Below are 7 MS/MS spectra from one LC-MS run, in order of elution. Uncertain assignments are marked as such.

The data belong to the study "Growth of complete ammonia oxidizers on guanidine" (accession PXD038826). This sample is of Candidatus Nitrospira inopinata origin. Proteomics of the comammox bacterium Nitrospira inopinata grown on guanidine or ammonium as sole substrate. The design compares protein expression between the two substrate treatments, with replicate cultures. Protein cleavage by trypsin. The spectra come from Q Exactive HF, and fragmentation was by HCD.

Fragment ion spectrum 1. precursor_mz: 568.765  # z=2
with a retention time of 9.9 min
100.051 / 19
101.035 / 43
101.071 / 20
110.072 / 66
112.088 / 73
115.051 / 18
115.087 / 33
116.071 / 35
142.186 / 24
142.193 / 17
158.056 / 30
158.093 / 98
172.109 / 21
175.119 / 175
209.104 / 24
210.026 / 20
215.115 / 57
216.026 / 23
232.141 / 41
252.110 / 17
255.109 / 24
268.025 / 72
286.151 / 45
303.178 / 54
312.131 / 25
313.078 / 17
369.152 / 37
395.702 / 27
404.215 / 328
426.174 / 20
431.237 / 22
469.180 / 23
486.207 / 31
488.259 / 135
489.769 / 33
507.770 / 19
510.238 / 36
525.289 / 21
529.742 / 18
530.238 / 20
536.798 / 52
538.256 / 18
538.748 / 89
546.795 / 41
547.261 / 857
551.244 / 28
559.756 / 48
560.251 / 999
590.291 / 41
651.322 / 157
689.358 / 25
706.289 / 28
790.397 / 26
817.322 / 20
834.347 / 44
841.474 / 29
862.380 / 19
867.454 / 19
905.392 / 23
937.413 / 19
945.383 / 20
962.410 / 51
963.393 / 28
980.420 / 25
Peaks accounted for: 175.119 (y1) | 232.141 (y2) | 303.178 (y3) | 431.237 (y4) | 488.259 (y5) | 651.322 (y6) | 404.215 (y7(2+)) | 101.035 (b1) | 158.056 (b2) | 486.207 (b5) | 706.289 (b7) | 834.347 (b8) | 905.392 (b9) | 962.410 (b10) | 158.093 (y1-NH3) | 215.115 (y2-NH3) | 286.151 (y3-NH3) | 790.397 (y7-NH3) | 395.702 (y7-NH3(2+)) | 510.238 (y10-NH3(2+)) | 469.180 (b5-NH3) | 817.322 (b8-NH3) | 945.383 (b10-NH3) | 559.756 (parent-H2O(2+)) | 560.251 (parent-NH3(2+)) | 115.051 (GG internal) | 101.071 (Q immonium) | 112.088 (R-NH3 immonium)
Leading candidate: [Carbamyl]-GGGDRYGQAGR
Confidence: 85%

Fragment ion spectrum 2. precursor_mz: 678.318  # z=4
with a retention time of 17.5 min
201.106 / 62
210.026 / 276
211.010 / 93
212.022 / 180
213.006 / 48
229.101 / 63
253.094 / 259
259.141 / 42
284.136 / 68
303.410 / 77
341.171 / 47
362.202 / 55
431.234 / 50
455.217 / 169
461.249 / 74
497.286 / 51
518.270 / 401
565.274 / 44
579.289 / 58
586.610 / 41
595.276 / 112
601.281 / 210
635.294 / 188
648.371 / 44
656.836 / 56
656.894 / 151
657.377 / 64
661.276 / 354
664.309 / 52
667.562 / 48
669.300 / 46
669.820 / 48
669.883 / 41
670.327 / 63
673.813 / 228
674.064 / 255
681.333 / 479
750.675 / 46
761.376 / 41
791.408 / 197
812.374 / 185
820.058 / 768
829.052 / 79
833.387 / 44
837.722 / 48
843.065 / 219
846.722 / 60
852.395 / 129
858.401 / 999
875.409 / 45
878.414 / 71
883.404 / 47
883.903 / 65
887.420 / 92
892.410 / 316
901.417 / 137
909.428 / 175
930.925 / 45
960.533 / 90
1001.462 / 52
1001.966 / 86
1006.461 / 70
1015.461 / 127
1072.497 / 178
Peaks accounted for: 461.249 (y4) | 518.270 (y5) | 681.333 (y6) | 341.171 (y6(2+)) | 812.374 (y7) | 909.428 (y8) | 455.217 (y8(2+)) | 930.925 (y18(2+)) | 1072.497 (y21(2+)) | 820.058 (y24(3+)) | 858.401 (y25(3+)) | 253.094 (b2) | 284.136 (b5(2+)) | 901.417 (b18(2+)) | 601.281 (b18(3+)) | 1015.461 (b20(2+)) | 750.675 (b22(3+)) | 259.141 (y2-NH3) | 833.387 (b8-NH3) | 1006.461 (b20-H2O(2+)) | 673.813 (parent-H2O(4+)) | 674.064 (parent-NH3(4+)) | 201.106 (PM-CO internal) | 229.101 (PM internal)
Leading candidate: HN[Deamidated]GTRPSVSGGREYGTGSPMYGANTR
Confidence: 85%

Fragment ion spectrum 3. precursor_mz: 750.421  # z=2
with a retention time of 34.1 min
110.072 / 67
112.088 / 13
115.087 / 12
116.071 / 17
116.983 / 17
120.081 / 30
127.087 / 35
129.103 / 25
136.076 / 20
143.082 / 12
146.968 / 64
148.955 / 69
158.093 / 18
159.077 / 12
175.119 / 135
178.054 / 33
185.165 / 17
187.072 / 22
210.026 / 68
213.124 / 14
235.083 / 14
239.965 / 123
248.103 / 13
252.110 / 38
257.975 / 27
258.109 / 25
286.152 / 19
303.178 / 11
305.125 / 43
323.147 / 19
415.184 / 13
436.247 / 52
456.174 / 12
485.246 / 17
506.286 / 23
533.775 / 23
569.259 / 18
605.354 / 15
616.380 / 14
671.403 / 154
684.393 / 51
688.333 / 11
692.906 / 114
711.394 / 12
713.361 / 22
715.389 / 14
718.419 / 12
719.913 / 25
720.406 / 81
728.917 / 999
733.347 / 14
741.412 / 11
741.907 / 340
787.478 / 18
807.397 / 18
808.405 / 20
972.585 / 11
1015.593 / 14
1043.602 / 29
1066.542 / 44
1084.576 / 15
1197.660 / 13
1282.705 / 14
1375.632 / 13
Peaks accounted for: 175.119 (y1) | 303.178 (y2) | 616.380 (y5) | 787.478 (y6) | 1015.593 (y8) | 692.906 (y12(2+)) | 187.072 (b2) | 258.109 (b3) | 485.246 (b5) | 713.361 (b7) | 1084.576 (b10) | 1197.660 (b11) | 158.093 (y1-NH3) | 286.152 (y2-NH3) | 684.393 (y12-NH3(2+)) | 159.077 (a2) | 741.412 (parent-H2O(2+)) | 741.907 (parent-NH3(2+)) | 112.088 (R-NH3 immonium)
Leading candidate: DAAARVEK[Carbamyl]SLLQR
Confidence: 90%

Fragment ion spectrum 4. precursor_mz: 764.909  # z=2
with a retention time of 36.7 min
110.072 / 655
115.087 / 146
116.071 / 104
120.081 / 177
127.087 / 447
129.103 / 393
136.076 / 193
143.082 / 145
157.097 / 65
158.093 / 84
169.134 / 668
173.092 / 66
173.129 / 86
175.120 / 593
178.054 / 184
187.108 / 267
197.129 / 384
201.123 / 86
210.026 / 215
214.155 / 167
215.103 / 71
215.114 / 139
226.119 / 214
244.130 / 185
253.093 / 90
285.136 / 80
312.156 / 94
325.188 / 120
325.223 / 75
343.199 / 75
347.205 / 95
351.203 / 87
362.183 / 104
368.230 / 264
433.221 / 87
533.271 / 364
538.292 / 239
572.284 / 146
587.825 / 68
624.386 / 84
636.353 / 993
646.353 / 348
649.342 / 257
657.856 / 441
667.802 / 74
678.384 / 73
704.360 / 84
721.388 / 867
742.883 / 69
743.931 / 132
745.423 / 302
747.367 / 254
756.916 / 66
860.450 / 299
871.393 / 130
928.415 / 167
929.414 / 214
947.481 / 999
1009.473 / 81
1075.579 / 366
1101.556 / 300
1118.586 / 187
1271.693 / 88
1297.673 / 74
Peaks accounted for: 175.120 (y1) | 347.205 (y3) | 533.271 (y5) | 646.353 (y6) | 745.423 (y7) | 860.450 (y8) | 947.481 (y9) | 1118.586 (y10) | 657.856 (y12(2+)) | 215.103 (b2) | 312.156 (b3) | 158.093 (y1-NH3) | 1101.556 (y10-NH3) | 1297.673 (y12-NH3) | 649.342 (y12-NH3(2+)) | 433.221 (b8-H2O(2+)) | 187.108 (a2) | 368.230 (PVK[Carbamyl] internal)
Leading candidate: DVPVK[Carbamyl]SDVIGETAR
Confidence: 65%
Lower-ranked matches: [Carbamyl]-DVPVKSDVIGETAR, probability 10%

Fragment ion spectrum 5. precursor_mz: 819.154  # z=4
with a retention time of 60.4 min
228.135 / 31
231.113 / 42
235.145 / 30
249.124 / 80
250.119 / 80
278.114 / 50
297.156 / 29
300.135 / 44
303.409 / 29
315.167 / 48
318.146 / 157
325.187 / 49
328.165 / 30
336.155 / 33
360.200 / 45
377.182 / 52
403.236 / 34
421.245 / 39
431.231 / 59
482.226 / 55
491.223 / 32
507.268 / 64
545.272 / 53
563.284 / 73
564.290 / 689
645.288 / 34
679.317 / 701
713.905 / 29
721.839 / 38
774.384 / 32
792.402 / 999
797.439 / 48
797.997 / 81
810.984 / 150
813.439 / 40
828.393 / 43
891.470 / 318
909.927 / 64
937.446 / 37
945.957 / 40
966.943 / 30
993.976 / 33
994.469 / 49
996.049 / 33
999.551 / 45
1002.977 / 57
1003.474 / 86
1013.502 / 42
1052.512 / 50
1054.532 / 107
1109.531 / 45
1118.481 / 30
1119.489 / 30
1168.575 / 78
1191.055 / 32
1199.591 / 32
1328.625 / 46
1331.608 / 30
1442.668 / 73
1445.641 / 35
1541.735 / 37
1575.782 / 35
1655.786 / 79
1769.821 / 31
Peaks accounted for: 360.200 (y3) | 507.268 (y4) | 564.290 (y5) | 679.317 (y6) | 792.402 (y7) | 891.470 (y8) | 1054.532 (y9) | 1168.575 (y10) | 249.124 (b2) | 336.155 (b3) | 563.284 (b5) | 1575.782 (b14) | 945.957 (b16(2+)) | 1002.977 (b18(2+)) | 1052.512 (b19(2+)) | 1109.531 (b20(2+)) | 1191.055 (b21(2+)) | 774.384 (y7-H2O) | 231.113 (b2-H2O) | 318.146 (b3-H2O) | 431.231 (b4-H2O) | 545.272 (b5-H2O) | 937.446 (b16-NH3(2+)) | 993.976 (b18-H2O(2+)) | 994.469 (b18-NH3(2+)) | 228.135 (IN internal) | 250.119 (NY-CO internal) | 278.114 (NY internal) | 297.156 (SIN-H2O internal) | 315.167 (SIN internal) | 325.187 (INP internal) | 328.165 (GGVN internal) | 377.182 (VNY internal) | 1003.474 (b18(2+) iso1)
Leading candidate: FTSINPLNSSTRQEWEGGVNYVIDGFNAR at M+2
Confidence: 99%

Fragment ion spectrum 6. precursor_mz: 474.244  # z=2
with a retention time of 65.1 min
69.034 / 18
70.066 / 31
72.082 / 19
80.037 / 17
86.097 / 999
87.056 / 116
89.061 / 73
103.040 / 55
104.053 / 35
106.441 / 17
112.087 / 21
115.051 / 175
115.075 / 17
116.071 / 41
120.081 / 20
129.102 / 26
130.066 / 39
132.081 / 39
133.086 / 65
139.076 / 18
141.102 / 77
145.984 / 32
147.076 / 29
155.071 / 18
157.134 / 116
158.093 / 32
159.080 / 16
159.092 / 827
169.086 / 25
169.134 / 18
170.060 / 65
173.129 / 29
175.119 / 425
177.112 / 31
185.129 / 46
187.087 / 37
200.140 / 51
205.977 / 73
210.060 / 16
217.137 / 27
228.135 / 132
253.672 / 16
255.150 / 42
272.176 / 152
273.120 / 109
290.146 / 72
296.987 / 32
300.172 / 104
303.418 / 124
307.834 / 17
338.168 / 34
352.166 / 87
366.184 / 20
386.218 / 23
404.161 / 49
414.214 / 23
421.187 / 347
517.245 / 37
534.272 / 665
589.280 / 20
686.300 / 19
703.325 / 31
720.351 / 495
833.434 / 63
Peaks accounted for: 175.119 (y1) | 290.146 (y2) | 421.187 (y3) | 534.272 (y4) | 720.351 (y5) | 833.434 (y6) | 115.051 (b1) | 228.135 (b2) | 414.214 (b3) | 158.093 (y1-NH3) | 273.120 (y2-NH3) | 404.161 (y3-NH3) | 517.245 (y4-NH3) | 703.325 (y5-NH3) | 352.166 (y5-NH3(2+)) | 87.056 (a1) | 200.140 (a2) | 386.218 (a3) | 272.176 (LW-CO internal) | 300.172 (LW internal) | 86.097 (L/I immonium) | 104.053 (M immonium) | 112.087 (R-NH3 immonium) | 159.092 (W immonium)
Leading candidate: [Carbamyl]-ALWLMDR
Confidence: 90%

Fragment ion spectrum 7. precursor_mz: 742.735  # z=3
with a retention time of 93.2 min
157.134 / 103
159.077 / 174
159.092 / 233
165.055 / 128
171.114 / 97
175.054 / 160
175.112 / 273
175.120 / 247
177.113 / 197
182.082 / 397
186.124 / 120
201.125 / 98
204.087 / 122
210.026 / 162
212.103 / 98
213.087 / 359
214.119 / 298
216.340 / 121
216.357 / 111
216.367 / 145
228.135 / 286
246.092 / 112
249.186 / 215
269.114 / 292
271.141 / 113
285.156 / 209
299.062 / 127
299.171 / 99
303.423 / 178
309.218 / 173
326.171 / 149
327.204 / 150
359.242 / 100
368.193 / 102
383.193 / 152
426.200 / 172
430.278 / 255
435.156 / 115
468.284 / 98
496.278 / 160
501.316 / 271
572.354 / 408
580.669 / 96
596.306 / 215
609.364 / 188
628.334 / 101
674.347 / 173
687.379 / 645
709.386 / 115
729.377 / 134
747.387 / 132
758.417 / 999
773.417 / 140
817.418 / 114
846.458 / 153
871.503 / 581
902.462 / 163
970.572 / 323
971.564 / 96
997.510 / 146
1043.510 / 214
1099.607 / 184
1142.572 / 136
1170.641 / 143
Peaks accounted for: 175.120 (y1) | 359.242 (y3) | 430.278 (y4) | 501.316 (y5) | 572.354 (y6) | 687.379 (y7) | 758.417 (y8) | 871.503 (y9) | 970.572 (y10) | 1099.607 (y11) | 1170.641 (y12) | 214.119 (b2) | 426.200 (b4) | 596.306 (b6) | 709.386 (b7) | 186.124 (a2) | 326.171 (LPD internal) | 327.204 (AAAI internal) | 383.193 (PDLG internal) | 435.156 (SM[Oxidation]AE internal) | 496.278 (PDLGL internal) | 609.364 (PDLGLL internal)
Leading candidate: [Carbamyl]-GLPDLGLLSM[Oxidation]AEVLADAAAIAR
Confidence: 70%